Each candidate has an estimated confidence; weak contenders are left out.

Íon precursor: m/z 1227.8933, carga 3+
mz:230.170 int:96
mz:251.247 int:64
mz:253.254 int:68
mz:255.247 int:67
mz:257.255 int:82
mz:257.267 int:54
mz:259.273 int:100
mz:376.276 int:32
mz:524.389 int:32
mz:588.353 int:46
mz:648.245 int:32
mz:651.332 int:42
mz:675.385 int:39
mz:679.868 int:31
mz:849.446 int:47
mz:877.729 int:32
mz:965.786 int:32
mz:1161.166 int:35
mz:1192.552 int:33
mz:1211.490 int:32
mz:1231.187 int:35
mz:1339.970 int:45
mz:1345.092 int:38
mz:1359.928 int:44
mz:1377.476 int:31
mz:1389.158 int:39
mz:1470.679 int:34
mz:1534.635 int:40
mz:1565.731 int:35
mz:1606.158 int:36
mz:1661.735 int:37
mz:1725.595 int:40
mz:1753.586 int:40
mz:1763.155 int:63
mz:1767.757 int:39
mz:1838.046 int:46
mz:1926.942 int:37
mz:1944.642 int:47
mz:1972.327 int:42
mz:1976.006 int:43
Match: (tmt)-TGSISSSMC(cam)NQSPC(cam)NLGEYLNTGTNQC(cam)DK(tmt), probability 0.60
Measured neutral mass: 3680.658 Da
Fragment ions: 230.17 = cleaved tag | 376.28 = y(1) | 588.35 = b(4) | 651.33 = y(3) | 675.39 = b(5) | 849.45 = b(7)

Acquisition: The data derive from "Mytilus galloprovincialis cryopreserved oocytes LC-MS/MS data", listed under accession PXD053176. organism=Mytilus galloprovincialis. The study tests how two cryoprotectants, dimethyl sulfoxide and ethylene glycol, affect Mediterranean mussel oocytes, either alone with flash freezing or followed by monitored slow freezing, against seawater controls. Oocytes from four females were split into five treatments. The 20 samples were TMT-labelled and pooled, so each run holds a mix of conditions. Sample details: material: oocytes; multiplexed conditions: seawater control, DMSO 1.5 M, ethylene glycol 1.5 M, each cryoprotectant with flash freezing or monitored slow freezing; fraction: 5. Proteolysis was carried out with trypsin. What were the spectra measured on? LTQ Orbitrap Elite.